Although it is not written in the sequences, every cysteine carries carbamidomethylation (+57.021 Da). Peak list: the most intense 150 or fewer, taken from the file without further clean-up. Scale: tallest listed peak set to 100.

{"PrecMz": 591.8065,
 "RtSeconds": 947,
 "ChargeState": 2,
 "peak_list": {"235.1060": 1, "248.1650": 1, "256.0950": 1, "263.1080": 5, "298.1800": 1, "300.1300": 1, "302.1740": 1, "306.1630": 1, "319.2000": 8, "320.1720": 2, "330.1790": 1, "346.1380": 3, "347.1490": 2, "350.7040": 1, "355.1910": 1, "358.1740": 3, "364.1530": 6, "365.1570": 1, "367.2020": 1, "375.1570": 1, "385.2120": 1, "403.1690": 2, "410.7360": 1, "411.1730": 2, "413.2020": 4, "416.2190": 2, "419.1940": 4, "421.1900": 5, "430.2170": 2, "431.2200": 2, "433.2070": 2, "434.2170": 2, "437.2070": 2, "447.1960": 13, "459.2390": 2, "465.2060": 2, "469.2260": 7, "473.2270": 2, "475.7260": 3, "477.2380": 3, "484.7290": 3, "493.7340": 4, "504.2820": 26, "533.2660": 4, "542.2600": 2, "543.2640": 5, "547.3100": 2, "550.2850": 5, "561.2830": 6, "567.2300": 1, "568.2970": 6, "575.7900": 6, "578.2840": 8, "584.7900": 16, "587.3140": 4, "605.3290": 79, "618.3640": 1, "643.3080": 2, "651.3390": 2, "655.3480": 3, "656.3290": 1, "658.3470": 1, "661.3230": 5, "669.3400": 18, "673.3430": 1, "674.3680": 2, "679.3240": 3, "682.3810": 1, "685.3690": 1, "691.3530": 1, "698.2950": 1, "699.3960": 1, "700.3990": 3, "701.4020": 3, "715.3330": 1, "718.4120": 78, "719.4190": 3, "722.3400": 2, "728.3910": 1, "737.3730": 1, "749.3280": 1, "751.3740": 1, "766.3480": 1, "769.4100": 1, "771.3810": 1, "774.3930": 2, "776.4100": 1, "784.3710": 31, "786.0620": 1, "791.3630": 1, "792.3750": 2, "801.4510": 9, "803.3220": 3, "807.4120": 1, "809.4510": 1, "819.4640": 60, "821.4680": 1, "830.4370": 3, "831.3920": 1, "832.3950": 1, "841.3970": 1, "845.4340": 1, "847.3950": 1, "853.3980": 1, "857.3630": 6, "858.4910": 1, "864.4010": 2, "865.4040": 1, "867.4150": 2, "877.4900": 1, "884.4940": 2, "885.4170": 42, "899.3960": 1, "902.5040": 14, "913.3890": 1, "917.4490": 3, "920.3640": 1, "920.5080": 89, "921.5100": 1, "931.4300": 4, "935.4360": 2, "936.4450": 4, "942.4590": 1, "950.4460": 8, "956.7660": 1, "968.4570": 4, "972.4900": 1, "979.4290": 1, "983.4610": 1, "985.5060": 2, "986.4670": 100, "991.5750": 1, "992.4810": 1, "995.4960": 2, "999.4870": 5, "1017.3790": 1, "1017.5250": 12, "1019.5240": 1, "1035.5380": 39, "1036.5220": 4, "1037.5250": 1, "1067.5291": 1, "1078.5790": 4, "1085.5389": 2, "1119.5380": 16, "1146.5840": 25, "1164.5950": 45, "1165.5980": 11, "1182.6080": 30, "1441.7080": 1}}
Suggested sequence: FDTTLTGQATK
Confidence in the match: confident, 99%
Could also be: none close
Modified residues: none; Chemical formula: C51H83N13O19; Theoretical neutral mass: 1181.5928 Da; Matched intensity: 51%; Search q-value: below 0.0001; Measured neutral mass: 1181.598 Da; Stretches of unproven order: G7-Q8, T10-K11
Interpreted peaks: 248.17 = y2, 319.20 = y3, 504.28 = y5, 605.33 = y6, 718.41 = y7, 819.46 = y8, 920.51 = y9, 1035.54 = y10, 263.11 = b2, 364.15 = b3, 465.21 = b4, 578.28 = b5, 679.32 = b6, 864.40 = b8, 302.17 = y3-NH3, 587.31 = y6-H2O, 700.40 = y7-H2O, 350.70 = y7-H2O++, 801.45 = y8-H2O, 902.50 = y9-H2O, 1017.53 = y10-H2O, 346.14 = b3-H2O, 447.20 = b4-H2O, 661.32 = b6-H2O, 847.40 = b8-NH3, 917.45 = b9-H2O, 235.11 = a2, 437.21 = a4, 651.34 = a6, 1182.61 = p, 358.17 = internal TGQA, 365.16 = b3 M+1, 701.40 = y7-H2O M+1, 719.42 = y7 M+1, 865.40 = b8 M+1, 921.51 = y9 M+1

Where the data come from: The origin of the sample is Phytophthora nicotianae. Conditions of this sample: material: zoospore flagella membrane fraction; time: zoospore stage; medium: V8 liquid medium, then 2% water agar for 7 days, zoospores released in water; extract: membrane-enriched (Mem-PER), SDS-PAGE gel band in-gel tryptic digest. Proteins were subjected to digestion with trypsin. Acquired on timsTOF Pro.